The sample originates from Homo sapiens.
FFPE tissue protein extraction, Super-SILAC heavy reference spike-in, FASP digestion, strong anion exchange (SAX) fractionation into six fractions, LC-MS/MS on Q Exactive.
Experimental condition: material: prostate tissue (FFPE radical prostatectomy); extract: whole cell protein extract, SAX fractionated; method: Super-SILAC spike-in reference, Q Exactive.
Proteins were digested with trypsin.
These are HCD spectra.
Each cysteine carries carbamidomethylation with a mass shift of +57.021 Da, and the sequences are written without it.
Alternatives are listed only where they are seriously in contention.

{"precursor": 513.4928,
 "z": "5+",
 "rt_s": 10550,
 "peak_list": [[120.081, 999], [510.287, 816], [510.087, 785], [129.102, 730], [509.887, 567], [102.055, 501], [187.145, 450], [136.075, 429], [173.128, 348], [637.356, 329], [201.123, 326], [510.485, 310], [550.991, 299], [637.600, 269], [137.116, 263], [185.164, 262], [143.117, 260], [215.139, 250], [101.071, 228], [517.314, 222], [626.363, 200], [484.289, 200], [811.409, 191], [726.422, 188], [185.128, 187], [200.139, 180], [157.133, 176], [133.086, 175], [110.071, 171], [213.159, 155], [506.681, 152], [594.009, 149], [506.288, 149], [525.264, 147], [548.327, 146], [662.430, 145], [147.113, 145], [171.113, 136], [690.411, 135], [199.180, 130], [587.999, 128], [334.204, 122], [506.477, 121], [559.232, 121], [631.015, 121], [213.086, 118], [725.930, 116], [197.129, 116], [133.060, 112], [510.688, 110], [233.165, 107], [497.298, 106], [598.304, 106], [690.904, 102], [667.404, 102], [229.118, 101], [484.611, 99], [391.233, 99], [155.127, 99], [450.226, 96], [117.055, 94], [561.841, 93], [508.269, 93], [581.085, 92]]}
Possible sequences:
* QDLKGLEETVAKELQTLHNLRK	high
Calculated monoisotopic mass: 2562.4129 Da | Intensity explained: 44% | Bond coverage: 9 of 21 | Protein match: Kinesin-1 heavy chain (KIF5B, P33176) | Protein positions: 780-801 | Measured neutral mass: 2562.428 Da
Peaks accounted for:
a1: 101.071
imm E: 102.055
imm H: 110.071
y1-H2O: 129.102
y1: 147.113
y3-NH3²⁺: 200.139
y5²⁺: 334.204
y12³⁺: 484.289
precursor-H2O⁵⁺: 509.887
precursor-NH3⁵⁺: 510.087
precursor-NH3⁵⁺ 13C: 510.287
precursor-NH3⁵⁺ 13C2: 510.485
precursor-NH3⁵⁺ 13C3: 510.688
y13³⁺: 517.314
b5-NH3: 525.264
y14³⁺: 550.991
y9²⁺: 561.841
y15³⁺: 594.009
y10²⁺: 626.363
y5: 667.404
y11²⁺: 690.411
y12²⁺: 725.930